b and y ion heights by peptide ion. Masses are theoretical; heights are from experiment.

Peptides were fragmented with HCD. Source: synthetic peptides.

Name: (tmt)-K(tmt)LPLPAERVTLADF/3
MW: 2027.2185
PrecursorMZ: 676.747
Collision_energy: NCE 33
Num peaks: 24
166.086 18 y1
281.113 16 y2
294.218 28 b1²⁺
350.760 71 b2²⁺
352.150 1 y3
399.286 14 b3²⁺
455.828 100 b4²⁺
539.873 5 b6²⁺
559.796 4 y10²⁺
587.428 8 b1
604.394 7 b7²⁺
682.445 2 b8²⁺
700.512 7 b2
782.503 2 b10²⁺
821.452 2 y7
839.045 5 b11²⁺
874.564 7 b12²⁺
910.649 4 b4
932.077 8 b13²⁺
1021.531 2 y9
1118.584 30 y10
1231.668 1 y11
1328.721 12 y12
1441.805 1 y13

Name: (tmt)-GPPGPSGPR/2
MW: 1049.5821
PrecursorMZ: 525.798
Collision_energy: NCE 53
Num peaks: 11
175.119 95 y1
272.172 16 y2
287.192 100 b1
329.193 14 y3
384.244 37 b2
513.278 7 y5
538.319 82 b4
570.299 12 y6
667.352 24 y7
722.403 9 b6
764.405 13 y8

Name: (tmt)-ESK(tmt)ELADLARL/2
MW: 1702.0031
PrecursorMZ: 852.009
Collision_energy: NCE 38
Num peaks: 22
288.203 4 y2
359.240 28 y3
446.245 3 b2
472.324 100 y4
523.318 5 b5²⁺
558.837 4 b6²⁺
587.351 3 y5
616.350 61 b7²⁺
629.390 4 y9²⁺
672.892 73 b8²⁺
708.411 18 b9²⁺
771.472 9 y7
786.461 21 b10²⁺
803.503 6 b3
900.515 6 y8
932.545 12 b4
1045.629 5 b5
1116.667 6 b6
1231.693 43 b7
1257.773 3 y9
1344.805 16 y10
1415.815 4 b9

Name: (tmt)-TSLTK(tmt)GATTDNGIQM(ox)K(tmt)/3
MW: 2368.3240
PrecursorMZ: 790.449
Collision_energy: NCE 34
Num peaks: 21
331.218 14 b1
376.276 25 y1
418.250 8 b2
495.323 17 b5²⁺
523.311 9 y2
523.834 8 b6²⁺
531.334 7 b3
559.353 25 b7²⁺
609.877 22 b8²⁺
632.382 4 b4
651.370 16 y3
660.400 14 b9²⁺
717.914 100 b10²⁺
764.454 5 y4
774.935 24 b11²⁺
803.446 43 b12²⁺
821.475 8 y5
859.988 38 b13²⁺
924.017 20 b14²⁺
935.518 11 y6
1020.064 6 y15²⁺

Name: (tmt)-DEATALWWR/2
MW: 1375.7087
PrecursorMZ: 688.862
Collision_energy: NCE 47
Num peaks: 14
175.119 84 y1
345.197 39 b1
361.198 17 y2
474.240 50 b2
545.277 52 b3
547.278 10 y3
646.325 97 b4
660.362 5 y4
717.362 100 b5
731.399 6 y5
830.446 28 b6
832.446 3 y6
903.484 10 y7
1032.526 15 y8

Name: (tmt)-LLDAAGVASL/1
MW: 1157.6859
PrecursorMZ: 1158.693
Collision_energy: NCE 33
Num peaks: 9
343.254 33 b1
456.338 24 b2
571.365 100 b3
642.402 45 b4
713.440 44 b5
770.461 66 b6
869.529 49 b7
940.567 28 b8
1027.599 10 b9

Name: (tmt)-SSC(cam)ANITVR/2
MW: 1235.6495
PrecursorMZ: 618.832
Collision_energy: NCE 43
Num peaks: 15
175.119 94 y1
274.187 13 y2
317.202 17 b1
375.235 11 y3
404.234 12 b2
488.319 7 y4
564.265 36 b3
602.362 4 y5
635.302 41 b4
673.399 9 y6
749.345 100 b5
833.430 7 y7
862.429 16 b6
920.462 15 y8
963.477 13 b7